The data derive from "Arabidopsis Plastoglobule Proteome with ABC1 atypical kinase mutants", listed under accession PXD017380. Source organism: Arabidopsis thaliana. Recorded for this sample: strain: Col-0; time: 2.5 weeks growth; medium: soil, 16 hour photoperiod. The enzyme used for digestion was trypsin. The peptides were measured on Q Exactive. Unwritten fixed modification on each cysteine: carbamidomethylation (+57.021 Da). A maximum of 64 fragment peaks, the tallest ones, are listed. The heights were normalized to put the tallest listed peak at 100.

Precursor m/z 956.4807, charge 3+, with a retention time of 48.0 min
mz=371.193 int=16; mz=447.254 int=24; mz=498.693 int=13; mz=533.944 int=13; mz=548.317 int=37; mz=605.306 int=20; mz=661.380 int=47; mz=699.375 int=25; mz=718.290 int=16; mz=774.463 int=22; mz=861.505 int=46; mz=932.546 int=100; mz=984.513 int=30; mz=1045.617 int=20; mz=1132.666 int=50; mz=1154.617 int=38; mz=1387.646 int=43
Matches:
1. LSTSPEENTEVEAFNSSLASLITSVNK [0.90]
Molecular formula: C122H199N31O48; Calculated mass: 2866.4084 Da; Precursor error: +4.1 ppm; Matched intensity: 66%; Bonds covered: 8 of 26; Observed mass: 2866.420 Da; Order not fixed by the main ion series: L1-A13, F14-S16, I22-T23, S24-K27
Explained peaks: b(4)-H2O (371.193) | y(4) (447.254) | y(6) (661.380) | y(7) (774.463) | y(8) (861.505) | y(9) (932.546) | y(10) (1045.617) | y(11) (1132.666) | b(13) (1387.646)